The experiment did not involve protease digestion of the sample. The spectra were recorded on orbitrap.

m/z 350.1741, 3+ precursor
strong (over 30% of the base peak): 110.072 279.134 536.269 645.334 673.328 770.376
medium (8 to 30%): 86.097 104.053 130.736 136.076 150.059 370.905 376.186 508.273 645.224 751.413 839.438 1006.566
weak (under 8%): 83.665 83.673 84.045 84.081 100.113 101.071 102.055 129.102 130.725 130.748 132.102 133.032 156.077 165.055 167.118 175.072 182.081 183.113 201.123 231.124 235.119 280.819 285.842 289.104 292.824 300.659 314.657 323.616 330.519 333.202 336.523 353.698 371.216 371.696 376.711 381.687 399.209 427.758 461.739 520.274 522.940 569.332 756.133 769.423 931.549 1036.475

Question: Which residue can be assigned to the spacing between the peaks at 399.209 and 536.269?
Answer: Gap: 137.060 | Match: histidine (H) | Residue mass: 137.059

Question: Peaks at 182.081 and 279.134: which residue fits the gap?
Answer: The step is 97.053; proline (P) has residue mass 97.053 and matches it.

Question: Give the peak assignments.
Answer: 182.081 y1+, 279.134 y2+, 376.186 y3+, 399.209 b4+, 536.269 b5+, 673.328 b6+, 770.376 b7+, 371.216 a4+, 508.273 a5+, 645.334 a6+, 235.119 int. HP, 84.045 immonium Q-NH3, 101.071 immonium Q, 110.072 immonium H, 136.076 immonium Y

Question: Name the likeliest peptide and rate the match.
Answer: GGRQHHPPY [0.99]

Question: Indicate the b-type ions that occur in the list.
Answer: b4, b5, b6 and b7.

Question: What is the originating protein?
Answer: Splicing factor, proline- and glutamine-rich (SFPQ, P23246), residues 243 to 251.

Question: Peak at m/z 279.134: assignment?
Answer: Ion: y2+. m/z: 279.134. Corresponds to the last 2 residues (PY), charge 1+.